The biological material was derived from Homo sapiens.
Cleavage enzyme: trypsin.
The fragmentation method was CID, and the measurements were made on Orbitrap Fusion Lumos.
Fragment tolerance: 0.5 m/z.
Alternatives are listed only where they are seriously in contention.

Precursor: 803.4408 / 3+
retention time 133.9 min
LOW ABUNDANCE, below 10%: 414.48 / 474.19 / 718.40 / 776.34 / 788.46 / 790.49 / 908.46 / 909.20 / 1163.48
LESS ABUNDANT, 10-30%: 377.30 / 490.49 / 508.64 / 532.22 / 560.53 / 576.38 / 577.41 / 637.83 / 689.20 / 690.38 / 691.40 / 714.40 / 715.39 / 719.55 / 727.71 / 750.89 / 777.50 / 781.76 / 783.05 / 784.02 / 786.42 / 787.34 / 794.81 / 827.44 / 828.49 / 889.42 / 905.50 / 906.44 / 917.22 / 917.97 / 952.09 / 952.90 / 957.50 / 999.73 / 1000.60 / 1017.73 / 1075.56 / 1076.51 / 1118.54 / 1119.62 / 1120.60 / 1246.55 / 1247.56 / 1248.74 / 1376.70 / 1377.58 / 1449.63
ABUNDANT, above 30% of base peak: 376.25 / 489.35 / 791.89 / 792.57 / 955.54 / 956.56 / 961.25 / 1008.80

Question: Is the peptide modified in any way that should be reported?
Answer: Yes, a TMT 6/10/11-plex tag on the N-terminus and a TMT 6/10/11-plex tag on K16.

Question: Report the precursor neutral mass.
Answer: First m/z − 1.00728, then × 3: 2407.301 Da.

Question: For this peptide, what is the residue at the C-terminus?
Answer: K (lysine).

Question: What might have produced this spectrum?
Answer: [TMT6plex]-LELEIQYQEQTNNSLK[TMT6plex]
Confidence: 99%

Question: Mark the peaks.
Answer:
376.25 y(1)
377.30 y(1) 13C
489.35 y(2)
576.38 y(3)
690.38 y(4)
691.40 y(4) 13C
714.40 b(4)
786.42 y(5)-H2O
791.89 y(11) 2+
827.44 b(5)
905.50 y(6)
906.44 y(6) 13C
917.22 b(13) 2+
955.54 b(6)
1118.54 b(7)

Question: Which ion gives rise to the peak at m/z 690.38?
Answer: That peak, m/z 690.38, is y(4): the last 4 residues (NSLK), charge 1+.

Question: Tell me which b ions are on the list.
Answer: b4, b5, b6, b7 and b13.